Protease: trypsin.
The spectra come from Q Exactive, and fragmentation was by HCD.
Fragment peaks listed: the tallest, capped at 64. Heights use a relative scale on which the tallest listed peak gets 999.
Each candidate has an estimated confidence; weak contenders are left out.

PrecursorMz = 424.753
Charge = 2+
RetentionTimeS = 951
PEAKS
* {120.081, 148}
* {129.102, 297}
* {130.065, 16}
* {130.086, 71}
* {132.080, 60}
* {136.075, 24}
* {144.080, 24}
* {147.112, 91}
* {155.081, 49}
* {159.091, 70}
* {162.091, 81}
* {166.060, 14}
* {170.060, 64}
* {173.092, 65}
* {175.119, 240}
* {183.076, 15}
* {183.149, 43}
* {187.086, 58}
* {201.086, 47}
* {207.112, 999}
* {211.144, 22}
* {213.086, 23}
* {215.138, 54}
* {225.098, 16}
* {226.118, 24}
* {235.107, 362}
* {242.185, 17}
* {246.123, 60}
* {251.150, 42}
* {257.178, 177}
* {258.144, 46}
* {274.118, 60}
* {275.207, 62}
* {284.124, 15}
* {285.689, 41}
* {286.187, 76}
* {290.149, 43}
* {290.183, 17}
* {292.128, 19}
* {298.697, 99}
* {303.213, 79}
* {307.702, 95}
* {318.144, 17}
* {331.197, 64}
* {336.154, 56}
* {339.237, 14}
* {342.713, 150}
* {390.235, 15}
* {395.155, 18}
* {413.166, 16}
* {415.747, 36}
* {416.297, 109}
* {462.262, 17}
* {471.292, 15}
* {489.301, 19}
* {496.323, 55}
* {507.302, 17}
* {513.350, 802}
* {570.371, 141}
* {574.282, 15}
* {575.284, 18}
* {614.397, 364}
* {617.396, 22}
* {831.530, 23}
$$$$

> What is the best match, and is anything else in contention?
1. SFTPIKR (prob. 0.99)

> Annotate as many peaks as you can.
mz,ion
120.081,immonium F
175.119,y1+
183.149,internal-PI-CO
207.112,a2+
211.144,internal-PI
235.107,b2+
242.185,internal-IK
257.178,y4++
286.187,y2-NH3+
298.697,y5-H2O++
303.213,y2+
307.702,y5++
318.144,b3-H2O+
336.154,b3+
339.237,internal-PIK
415.747,parent-H2O++
416.297,y3+
496.323,y4-NH3+
513.350,y4+
614.397,y5+
Further peaks fit a co-eluting peptide: IEAETIKVDKK/3 at m/z 425.25, with y1+ 147.112, y2+ 275.207, y3+ 390.235, y4+ 489.301, y5+ 617.396, y7+ 831.530